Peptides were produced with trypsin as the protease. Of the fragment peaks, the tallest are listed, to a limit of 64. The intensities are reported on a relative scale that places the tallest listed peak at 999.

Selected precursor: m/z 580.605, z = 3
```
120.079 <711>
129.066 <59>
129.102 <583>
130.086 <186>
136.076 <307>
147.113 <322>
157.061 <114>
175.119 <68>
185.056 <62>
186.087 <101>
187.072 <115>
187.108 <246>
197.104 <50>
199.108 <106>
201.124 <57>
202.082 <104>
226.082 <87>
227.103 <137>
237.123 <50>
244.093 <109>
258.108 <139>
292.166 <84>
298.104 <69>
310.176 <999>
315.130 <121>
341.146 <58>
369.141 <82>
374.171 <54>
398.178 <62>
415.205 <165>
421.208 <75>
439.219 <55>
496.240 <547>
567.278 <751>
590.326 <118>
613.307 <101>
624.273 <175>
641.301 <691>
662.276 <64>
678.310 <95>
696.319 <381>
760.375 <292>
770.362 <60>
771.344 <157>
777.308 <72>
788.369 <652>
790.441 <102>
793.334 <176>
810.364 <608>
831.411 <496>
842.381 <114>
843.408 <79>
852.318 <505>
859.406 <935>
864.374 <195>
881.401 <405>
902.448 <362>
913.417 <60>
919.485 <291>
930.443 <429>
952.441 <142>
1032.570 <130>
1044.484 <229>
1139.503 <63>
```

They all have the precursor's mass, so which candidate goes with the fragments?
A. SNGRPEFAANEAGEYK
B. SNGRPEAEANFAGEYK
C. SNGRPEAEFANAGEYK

A, namely SNGRPEFAANEAGEYK.

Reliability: very high
Ions assigned: immonium F 120.079, int AG 129.066, y1-H2O 129.102, y1-NH3 130.086, immonium Y 136.076, y1 147.113, b2-NH3 185.056, int AN 186.087, int GE 187.072, int PE-CO 199.108, b2 202.082, int NE-H2O 226.082, int PE 227.103, int NE 244.093, int EAG 258.108, y2-H2O 292.166, y2 310.176, int ANE 315.130, int PEF 374.171, b4-NH3 398.178, b4 415.205, y3-H2O 421.208, y3 439.219, y4 496.240, y5 567.278, a6 613.307, b6-NH3 624.273, b6 641.301, y6-H2O 678.310, y6 696.319, a7 760.375, b7-H2O 770.362, b7-NH3 771.344, b7 788.369, y7-NH3 793.334, y7 810.364, a8 831.411, b8-NH3 842.381, b8 859.406, y8-NH3 864.374, y8 881.401, a9 902.448, b9-NH3 913.417, b9 930.443, y9 952.441, b10 1044.484